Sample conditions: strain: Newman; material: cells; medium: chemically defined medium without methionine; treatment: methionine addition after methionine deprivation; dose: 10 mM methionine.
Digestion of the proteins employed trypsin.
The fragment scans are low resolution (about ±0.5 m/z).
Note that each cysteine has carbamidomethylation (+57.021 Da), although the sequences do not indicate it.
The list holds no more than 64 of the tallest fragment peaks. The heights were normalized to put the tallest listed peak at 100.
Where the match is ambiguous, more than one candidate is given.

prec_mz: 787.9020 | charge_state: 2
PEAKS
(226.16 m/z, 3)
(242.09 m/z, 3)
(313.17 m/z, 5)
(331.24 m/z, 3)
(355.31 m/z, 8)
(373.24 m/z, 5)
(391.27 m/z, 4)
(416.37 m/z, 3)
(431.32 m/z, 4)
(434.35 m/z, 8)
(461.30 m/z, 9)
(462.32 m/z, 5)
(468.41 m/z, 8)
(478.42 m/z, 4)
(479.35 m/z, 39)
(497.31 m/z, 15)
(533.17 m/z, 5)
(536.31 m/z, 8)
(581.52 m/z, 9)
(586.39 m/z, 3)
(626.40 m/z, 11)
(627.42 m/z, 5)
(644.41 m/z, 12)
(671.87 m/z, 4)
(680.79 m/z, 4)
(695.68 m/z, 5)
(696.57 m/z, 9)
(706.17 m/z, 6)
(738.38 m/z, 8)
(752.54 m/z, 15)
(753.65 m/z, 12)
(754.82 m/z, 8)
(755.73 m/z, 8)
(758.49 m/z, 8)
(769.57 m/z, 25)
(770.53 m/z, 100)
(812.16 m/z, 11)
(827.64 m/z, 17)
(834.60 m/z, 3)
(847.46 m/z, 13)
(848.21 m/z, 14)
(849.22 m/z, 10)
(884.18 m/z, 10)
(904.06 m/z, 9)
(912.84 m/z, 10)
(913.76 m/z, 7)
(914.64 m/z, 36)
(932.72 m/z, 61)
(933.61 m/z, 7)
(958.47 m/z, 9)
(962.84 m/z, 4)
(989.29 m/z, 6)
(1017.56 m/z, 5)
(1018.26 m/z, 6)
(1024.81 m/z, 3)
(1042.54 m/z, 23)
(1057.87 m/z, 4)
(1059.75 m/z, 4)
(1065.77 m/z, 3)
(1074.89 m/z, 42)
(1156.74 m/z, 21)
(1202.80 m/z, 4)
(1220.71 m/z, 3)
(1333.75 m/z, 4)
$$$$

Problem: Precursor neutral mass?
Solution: 1573.789 Da = 2 × (m/z − 1.00728).

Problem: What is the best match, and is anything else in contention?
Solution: VDGFNQSMDLLLSK[Label:13C(6)15N(2)]
Est. probability: 99%

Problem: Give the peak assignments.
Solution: [(914.64, "y8"), (1042.54, "y9"), (1156.74, "y10"), (827.64, "y7"), (644.41, "b6-NH3"), (696.57, "y6"), (581.52, "y5"), (355.31, "y3"), (468.41, "y4"), (1333.75, "b12"), (391.27, "a4"), (1202.80, "b11-H2O"), (1220.71, "b11"), (1024.81, "y9-H2O")]

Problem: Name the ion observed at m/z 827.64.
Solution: Ion y7 is the peak at m/z 827.64: the last 7 residues (MDLLLSK), charge 1+.